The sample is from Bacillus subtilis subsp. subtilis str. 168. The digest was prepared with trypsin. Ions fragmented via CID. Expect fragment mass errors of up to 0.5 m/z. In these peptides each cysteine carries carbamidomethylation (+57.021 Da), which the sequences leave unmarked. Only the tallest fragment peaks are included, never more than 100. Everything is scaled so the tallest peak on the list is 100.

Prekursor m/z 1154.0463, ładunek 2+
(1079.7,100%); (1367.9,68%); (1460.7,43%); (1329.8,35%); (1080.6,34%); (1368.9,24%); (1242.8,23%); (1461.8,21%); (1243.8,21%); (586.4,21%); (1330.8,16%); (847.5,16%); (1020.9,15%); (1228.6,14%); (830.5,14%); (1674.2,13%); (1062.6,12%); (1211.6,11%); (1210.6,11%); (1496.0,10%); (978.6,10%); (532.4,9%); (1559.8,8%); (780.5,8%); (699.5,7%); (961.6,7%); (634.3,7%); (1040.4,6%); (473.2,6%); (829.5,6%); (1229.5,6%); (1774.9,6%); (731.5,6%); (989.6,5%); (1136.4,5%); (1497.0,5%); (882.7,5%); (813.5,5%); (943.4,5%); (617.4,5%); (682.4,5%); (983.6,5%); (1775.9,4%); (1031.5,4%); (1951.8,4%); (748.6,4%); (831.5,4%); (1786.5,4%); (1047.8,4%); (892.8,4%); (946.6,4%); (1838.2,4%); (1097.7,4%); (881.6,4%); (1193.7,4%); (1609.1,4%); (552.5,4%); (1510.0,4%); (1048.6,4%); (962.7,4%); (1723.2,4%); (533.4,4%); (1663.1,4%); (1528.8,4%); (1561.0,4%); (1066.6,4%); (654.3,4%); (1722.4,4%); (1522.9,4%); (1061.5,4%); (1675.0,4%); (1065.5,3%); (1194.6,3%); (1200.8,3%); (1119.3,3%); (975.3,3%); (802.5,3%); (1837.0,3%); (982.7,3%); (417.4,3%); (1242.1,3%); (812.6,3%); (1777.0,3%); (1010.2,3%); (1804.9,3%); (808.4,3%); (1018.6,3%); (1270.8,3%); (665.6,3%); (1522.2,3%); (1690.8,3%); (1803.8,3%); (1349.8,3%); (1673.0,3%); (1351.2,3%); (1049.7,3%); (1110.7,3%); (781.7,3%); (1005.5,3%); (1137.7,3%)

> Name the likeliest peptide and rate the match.
GINADYNVMSYPTTYILDEK
Match confidence: 0.99

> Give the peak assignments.
- 780.5: y6
- 881.6: y7
- 982.7: y8
- 1079.7: y9
- 1242.8: y10
- 1329.8: y11
- 1460.7: y12
- 1559.8: y13
- 1837.0: y15
- 847.5: b8
- 978.6: b9
- 1065.5: b10
- 1228.6: b11
- 1690.8: b15
- 1062.6: y9-NH3
- 731.5: b7-NH3
- 829.5: b8-H2O
- 830.5: b8-NH3
- 961.6: b9-NH3
- 1210.6: b11-H2O
- 1211.6: b11-NH3
- 831.5: b8-NH3 iso1
- 962.7: b9-NH3 iso1
- 1080.6: y9 iso1
- 1229.5: b11 iso1
- 1243.8: y10 iso1
- 1330.8: y11 iso1
- 1461.8: y12 iso1
- 1561.0: y13 iso1
- 1838.2: y15 iso1

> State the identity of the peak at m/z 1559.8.
Peak at m/z 1559.8, assigned y13: the last 13 residues (VMSYPTTYILDEK), charge 1+.